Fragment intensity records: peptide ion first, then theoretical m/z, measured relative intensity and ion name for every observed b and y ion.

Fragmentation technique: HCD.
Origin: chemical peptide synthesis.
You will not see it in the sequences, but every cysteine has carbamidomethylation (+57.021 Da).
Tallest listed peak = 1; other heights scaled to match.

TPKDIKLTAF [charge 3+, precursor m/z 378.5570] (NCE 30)
(166.086,1.00) = y1
(199.108,0.09) = b2
(237.123,0.05) = y2
(327.203,0.07) = b3
(342.208,0.06) = b6++
(398.750,0.08) = b7++
(442.230,0.21) = b4
(449.274,0.07) = b8++
(468.282,0.01) = y8++
(484.792,0.05) = b9++
(555.314,0.20) = b5
(579.350,0.04) = y5
(683.409,0.13) = b6
(796.493,0.05) = b7

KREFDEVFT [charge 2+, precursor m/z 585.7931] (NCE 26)
(120.066,0.16) = y1
(267.134,0.76) = y2
(285.203,0.02) = b2
(338.674,0.05) = b5++
(366.202,0.01) = y3
(403.196,0.11) = b6++
(452.730,0.71) = b7++
(495.245,0.02) = y4
(526.264,1.00) = b8++
(561.314,0.03) = b4
(676.341,0.11) = b5
(805.384,0.22) = b6
(904.452,0.81) = b7
(1051.521,0.13) = b8

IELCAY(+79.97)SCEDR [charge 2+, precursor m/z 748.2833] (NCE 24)
(175.119,0.33) = y1
(243.134,1.00) = b2
(290.146,0.06) = y2
(356.218,0.35) = b3
(516.249,0.14) = b4
(570.678,0.59) = y8++
(587.286,0.08) = b5
(666.251,0.41) = y5
(691.741,0.27) = y10++
(909.281,0.63) = y6
(980.318,0.89) = y7
(1140.349,0.89) = y8
(1253.433,0.48) = y9

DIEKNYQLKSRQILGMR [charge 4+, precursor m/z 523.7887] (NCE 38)
(175.119,0.56) = y1
(229.118,0.18) = b2
(363.181,0.23) = y3
(437.258,0.08) = y7++
(459.249,0.05) = b11+++
(476.265,0.21) = y4
(480.774,0.49) = y8++
(486.256,0.05) = b4
(498.285,0.13) = y12+++
(536.300,0.23) = y13+++
(544.821,0.79) = y9++
(578.998,0.33) = y14+++
(589.349,0.08) = y5
(600.299,0.08) = b5
(601.364,1.00) = y10++
(622.012,0.18) = y15+++
(665.393,0.59) = y11++
(688.370,0.05) = b11++
(717.408,0.13) = y6
(746.924,0.64) = y12++
(763.362,0.08) = b6
(803.946,0.87) = y13++

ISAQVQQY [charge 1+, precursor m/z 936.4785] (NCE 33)
(182.081,0.39) = y1
(201.123,0.39) = b2
(272.160,0.11) = b3
(310.140,0.34) = y2
(400.219,1.00) = b4
(438.198,0.23) = y3
(499.287,0.55) = b5
(537.267,0.08) = y4
(627.346,0.13) = b6
(755.405,0.11) = b7

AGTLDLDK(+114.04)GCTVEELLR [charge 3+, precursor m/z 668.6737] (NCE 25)
(129.066,0.04) = b2
(175.119,0.11) = y1
(230.114,0.27) = b3
(288.203,0.10) = y2
(343.198,0.06) = b4
(379.724,0.05) = y6++
(401.287,0.10) = y3
(430.248,0.05) = y7++
(458.225,0.12) = b5
(464.740,0.01) = b8++
(493.251,0.02) = b9++
(510.263,0.08) = y8++
(530.330,0.27) = y4
(538.774,0.02) = y9++
(571.309,0.08) = b6
(573.266,0.04) = b10++
(623.790,0.05) = b11++
(659.372,1.00) = y5
(659.843,0.31) = y10++
(673.324,0.03) = b12++
(686.336,0.08) = b7
(717.356,0.41) = y11++
(737.846,0.02) = b13++
(758.441,0.42) = y6
(773.898,0.35) = y12++
(802.367,0.02) = b14++
(831.412,0.90) = y13++
(859.488,0.39) = y7
(887.954,0.38) = y14++
(928.473,0.07) = b8
(938.478,0.09) = y15++
(966.988,0.07) = y16++
(985.495,0.06) = b9
(1019.519,0.09) = y8
(1076.541,0.20) = y9
(1145.526,0.04) = b10
(1246.573,0.03) = b11

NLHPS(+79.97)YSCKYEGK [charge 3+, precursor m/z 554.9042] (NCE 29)
(147.113,0.13) = y1
(204.134,0.66) = y2
(228.134,0.23) = b2
(312.671,0.03) = y5++
(333.177,0.11) = y3
(365.193,1.00) = b3
(392.687,0.15) = y6++
(436.203,0.18) = y7++
(496.240,0.44) = y4
(517.734,0.15) = y8++
(624.335,0.20) = y5
(629.244,0.03) = b5
(649.760,0.31) = y10++
(718.289,0.52) = y11++
(730.289,0.09) = b11++
(784.366,0.14) = y6
(871.398,0.10) = y7
(1034.461,0.04) = y8
(1039.370,0.03) = b8
(1201.459,0.06) = y9

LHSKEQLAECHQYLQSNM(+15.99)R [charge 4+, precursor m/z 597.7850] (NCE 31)
(175.119,0.14) = y1
(251.150,1.00) = b2
(362.193,0.12) = b6++
(382.690,0.08) = y6++
(398.189,0.09) = y9+++
(418.735,0.11) = b7++
(445.215,0.09) = b11+++
(487.902,0.98) = b12+++
(518.775,0.08) = b9++
(523.229,0.60) = y4
(528.251,0.06) = y8++
(542.256,0.61) = b13+++
(596.780,0.20) = y9++
(622.637,0.07) = b15+++
(651.288,0.69) = y5
(667.320,0.29) = b11++
(676.795,0.12) = y10++
(684.319,0.07) = y16+++
(713.330,0.37) = y17+++
(723.378,0.15) = b6
(731.349,0.25) = b12++
(741.317,0.09) = y11++
(759.016,0.16) = y18+++
(764.372,0.47) = y6
(776.835,0.47) = y12++
(812.880,0.23) = b13++
(833.377,0.16) = y13++
(869.422,0.15) = b14++
(927.435,0.57) = y7
(961.928,0.07) = y15++
(1055.494,0.13) = y8

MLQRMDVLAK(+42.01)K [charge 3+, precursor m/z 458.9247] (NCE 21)
(147.113,0.02) = y1
(245.132,0.12) = b2
(251.173,0.04) = y4++
(265.149,0.01) = b4++
(317.218,0.02) = y2
(388.183,0.08) = b6++
(388.255,0.14) = y3
(437.717,0.06) = b7++
(494.259,0.01) = b8++
(501.340,0.16) = y4
(501.792,0.08) = y8++
(565.821,1.00) = y9++
(600.408,0.04) = y5
(622.363,0.70) = y10++
(715.435,0.02) = y6
(775.359,0.10) = b6
(874.427,0.09) = b7

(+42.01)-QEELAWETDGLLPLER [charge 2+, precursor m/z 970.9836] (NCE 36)
(175.119,0.21) = y1
(300.119,0.30) = b2
(304.162,0.05) = y2
(417.246,0.02) = y3
(429.162,0.85) = b3
(514.298,1.00) = y4
(542.246,0.57) = b4
(613.283,0.35) = b5
(627.382,0.27) = y5
(740.466,0.03) = y6
(797.488,0.41) = y7
(799.362,0.07) = b6
(912.515,0.10) = y8
(928.405,0.02) = b7
(1013.563,0.22) = y9
(1142.605,0.23) = y10
(1328.684,0.24) = y11
(1399.722,0.14) = y12
(1512.806,0.02) = y13

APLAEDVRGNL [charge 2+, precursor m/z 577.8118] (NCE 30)
(132.102,0.05) = y1
(169.097,0.51) = b2
(246.145,0.01) = y2
(282.181,0.36) = b3
(353.218,0.17) = b4
(459.267,0.06) = y4
(482.261,0.05) = b5
(493.767,0.04) = y9++
(542.293,1.00) = y10++
(558.336,0.31) = y5
(597.288,0.05) = b6
(673.363,0.26) = y6
(802.405,0.47) = y7
(852.457,0.01) = b8
(873.442,0.99) = y8
(986.527,0.56) = y9
(1083.579,0.04) = y10